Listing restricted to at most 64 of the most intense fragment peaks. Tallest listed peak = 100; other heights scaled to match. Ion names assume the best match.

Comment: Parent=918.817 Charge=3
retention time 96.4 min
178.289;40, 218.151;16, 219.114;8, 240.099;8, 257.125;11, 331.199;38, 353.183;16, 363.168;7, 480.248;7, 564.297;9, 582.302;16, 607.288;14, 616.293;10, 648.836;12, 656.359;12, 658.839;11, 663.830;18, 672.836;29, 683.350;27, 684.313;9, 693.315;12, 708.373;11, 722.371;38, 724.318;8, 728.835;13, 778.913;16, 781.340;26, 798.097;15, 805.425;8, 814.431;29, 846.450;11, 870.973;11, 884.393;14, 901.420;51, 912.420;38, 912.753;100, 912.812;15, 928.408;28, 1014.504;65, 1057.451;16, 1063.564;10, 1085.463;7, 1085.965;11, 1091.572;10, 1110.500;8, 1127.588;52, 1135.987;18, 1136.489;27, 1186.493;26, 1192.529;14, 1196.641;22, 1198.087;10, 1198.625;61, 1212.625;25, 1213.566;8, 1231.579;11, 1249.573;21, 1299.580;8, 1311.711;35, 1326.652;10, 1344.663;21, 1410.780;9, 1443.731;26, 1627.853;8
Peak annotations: 331.199 -> y3+ +PSK, 582.302 -> y6+ +GGH, 683.350 -> y7+ +T, 901.420 -> y8+ +W[Dioxidation], 1014.504 -> y9+ +L, 1127.588 -> y10+ +L, 564.297 -> y10++, 1198.625 -> y11+ +A, 1311.711 -> y12+ +L, 656.359 -> y12++, 1410.780 -> y13+ +V, 1091.572 -> y20++, 1196.641 -> y22++ +PL, 219.114 -> b2+ +FA, 363.168 -> b4+ +GS, 1231.579 -> b12+, 616.293 -> b12++, 1344.663 -> b13+ +L, 672.836 -> b13++, 1443.731 -> b14+ +V, 722.371 -> b14++, 778.913 -> b15++ +L, 1627.853 -> b16+ +A, 814.431 -> b16++, 870.973 -> b17++ +L, 1212.625 -> b23++, 884.393 -> y8-NH3+, 1213.566 -> b12-H2O+, 607.288 -> b12-H2O++, 1326.652 -> b13-H2O+, 663.830 -> b13-H2O++, 805.425 -> b16-H2O++, 912.812 -> precursor-H2O+++
Suggested sequence: FAGSPLGHEFTSLVLALLW[Dioxidation]TGGHPSK
Confidence: probable
Other candidates: none found
Modifications: dioxidation on W19
Monoisotopic mass: 2753.4177 Da
Explained intensity: 56%
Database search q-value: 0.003
Protein match: Alkyl hydroperoxide reductase subunit F (ahpF, P35340)
Protein positions: 78-103
Observed mass: 2753.429 Da

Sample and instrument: Sample from Escherichia coli. Experimental condition: fraction: peptide SEC fraction 7. The digest was prepared with trypsin. Spectra from Orbitrap Fusion Lumos, fragmentation method HCD.